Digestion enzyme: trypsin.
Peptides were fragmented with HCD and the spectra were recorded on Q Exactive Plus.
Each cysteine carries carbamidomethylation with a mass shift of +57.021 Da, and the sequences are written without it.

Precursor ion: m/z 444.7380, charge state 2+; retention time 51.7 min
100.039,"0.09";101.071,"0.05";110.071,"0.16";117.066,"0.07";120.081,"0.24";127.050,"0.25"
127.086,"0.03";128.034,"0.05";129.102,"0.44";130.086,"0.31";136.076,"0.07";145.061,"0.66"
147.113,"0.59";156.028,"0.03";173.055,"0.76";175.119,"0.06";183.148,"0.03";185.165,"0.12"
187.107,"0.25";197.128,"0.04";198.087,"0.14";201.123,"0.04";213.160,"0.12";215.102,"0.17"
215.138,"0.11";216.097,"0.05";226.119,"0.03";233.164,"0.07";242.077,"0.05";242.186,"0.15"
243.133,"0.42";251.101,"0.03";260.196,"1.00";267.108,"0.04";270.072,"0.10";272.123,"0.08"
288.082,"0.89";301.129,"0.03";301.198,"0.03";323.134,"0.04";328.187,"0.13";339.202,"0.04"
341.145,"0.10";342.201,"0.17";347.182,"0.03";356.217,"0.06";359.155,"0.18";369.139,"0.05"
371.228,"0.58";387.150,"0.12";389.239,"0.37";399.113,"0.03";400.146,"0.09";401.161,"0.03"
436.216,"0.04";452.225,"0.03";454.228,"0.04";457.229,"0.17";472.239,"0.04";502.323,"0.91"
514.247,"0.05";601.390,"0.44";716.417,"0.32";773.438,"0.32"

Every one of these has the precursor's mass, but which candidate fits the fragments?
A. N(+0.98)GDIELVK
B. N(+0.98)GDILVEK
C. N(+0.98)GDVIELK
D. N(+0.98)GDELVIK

Answer: C
b and y ion matches: 8 for A, 9 for B, 11 for C and 8 for D.

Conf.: secure
Assigned peaks: [(129.10, "y1-H2O"), (130.09, "y1-NH3"), (145.06, "a2"), (147.11, "y1"), (156.03, "b2-NH3"), (173.06, "b2"), (185.17, "VI-CO internal"), (187.11, "DV-CO internal"), (213.16, "VI internal"), (215.10, "DV internal"), (215.14, "IE-CO internal"), (242.19, "y2-H2O"), (243.13, "IE internal"), (260.20, "y2"), (270.07, "b3-H2O"), (272.12, "GDV internal"), (288.08, "b3"), (301.20, "y5(2+)"), (328.19, "DVI internal"), (342.20, "VIE internal"), (356.22, "IEL internal"), (359.16, "a4"), (369.14, "b4-H2O"), (371.23, "y3-H2O"), (387.15, "b4"), (389.24, "y3"), (457.23, "DVIE internal"), (502.32, "y4"), (601.39, "y5"), (716.42, "y6"), (773.44, "y7")]